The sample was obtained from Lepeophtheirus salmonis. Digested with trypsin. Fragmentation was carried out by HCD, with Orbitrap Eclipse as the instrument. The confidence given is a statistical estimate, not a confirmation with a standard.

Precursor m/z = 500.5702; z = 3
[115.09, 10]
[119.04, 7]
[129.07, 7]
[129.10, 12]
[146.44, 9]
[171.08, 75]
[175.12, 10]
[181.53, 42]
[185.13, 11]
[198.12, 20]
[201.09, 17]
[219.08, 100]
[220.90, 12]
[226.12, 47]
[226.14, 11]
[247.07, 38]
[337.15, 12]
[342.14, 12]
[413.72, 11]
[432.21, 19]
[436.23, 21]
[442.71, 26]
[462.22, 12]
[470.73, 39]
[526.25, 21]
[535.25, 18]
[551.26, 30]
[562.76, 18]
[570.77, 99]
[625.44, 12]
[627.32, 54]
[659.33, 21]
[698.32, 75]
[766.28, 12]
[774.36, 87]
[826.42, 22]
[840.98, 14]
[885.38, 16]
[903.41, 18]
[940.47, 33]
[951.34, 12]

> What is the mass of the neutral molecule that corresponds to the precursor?
1498.689 Da, the result of (m/z minus 1.00728) times 3.

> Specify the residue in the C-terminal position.
Arginine, written R.

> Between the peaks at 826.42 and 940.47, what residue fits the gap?
For a gap of 114.05, the match is asparagine (N), with residue mass 114.04.

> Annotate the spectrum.
219.08 is a2, 570.77 is y9++, 698.32 is y5, 627.32 is y10++, 470.73 is y7++, 247.07 is b2, 940.47 is y7, 551.26 is y4, 826.42 is y6, 436.23 is y3, 526.25 is y8-H2O++, 535.25 is y8++, 201.09 is internal AE, 462.22 is y7-NH3++, 185.13 is internal IA, 413.72 is y6++, 175.12 is y1

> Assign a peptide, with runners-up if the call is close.
DMIAENKFDNFR
How sure: 99%

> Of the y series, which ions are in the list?
y1, y3, y4, y5, y6, y7, y8, y9 and y10.